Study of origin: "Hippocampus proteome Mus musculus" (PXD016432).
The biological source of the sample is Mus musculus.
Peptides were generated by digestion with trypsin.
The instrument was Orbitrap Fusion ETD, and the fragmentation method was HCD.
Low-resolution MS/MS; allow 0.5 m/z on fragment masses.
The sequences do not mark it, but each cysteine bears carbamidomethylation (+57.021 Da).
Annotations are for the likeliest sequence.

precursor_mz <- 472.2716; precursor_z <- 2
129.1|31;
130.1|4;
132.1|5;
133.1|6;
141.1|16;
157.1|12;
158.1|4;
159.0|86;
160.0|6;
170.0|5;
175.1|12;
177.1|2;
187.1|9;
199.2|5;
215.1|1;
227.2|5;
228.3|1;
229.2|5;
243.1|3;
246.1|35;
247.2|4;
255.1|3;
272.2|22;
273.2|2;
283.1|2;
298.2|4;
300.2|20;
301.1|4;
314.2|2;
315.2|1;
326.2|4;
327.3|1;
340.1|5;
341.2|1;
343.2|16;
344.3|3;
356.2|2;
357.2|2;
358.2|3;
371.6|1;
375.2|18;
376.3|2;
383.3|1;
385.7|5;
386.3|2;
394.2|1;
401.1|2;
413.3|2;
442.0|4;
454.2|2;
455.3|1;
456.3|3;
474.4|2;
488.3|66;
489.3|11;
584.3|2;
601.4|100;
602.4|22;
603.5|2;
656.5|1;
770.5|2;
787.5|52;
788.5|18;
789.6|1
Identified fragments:
- 129.1: a1
- 157.1: b1
- 159.0: imm(W)
- 175.1: y1
- 229.2: y2-NH3
- 246.1: y2
- 326.2: b2-NH3
- 343.2: b2
- 358.2: y3-NH3
- 375.2: y3
- 376.3: y3 iso1
- 456.3: b3
- 488.3: y4
- 489.3: y4 iso1
- 601.4: y5
- 602.4: y5 iso1
- 787.5: y6
- 788.5: y6 iso1
Leading candidate: [Carbamyl]-LWIIEAR, probability 0.85
Theoretical neutral mass: 942.5287 Da
Cleavages seen: 6 of 6
Protein match: Ras/Rap GTPase-activating protein SynGAP (Syngap1, F6SEU4)
Protein positions: 266-272
Species: Mus musculus
Observed mass: 942.529 Da
Residues whose order the peaks leave open: none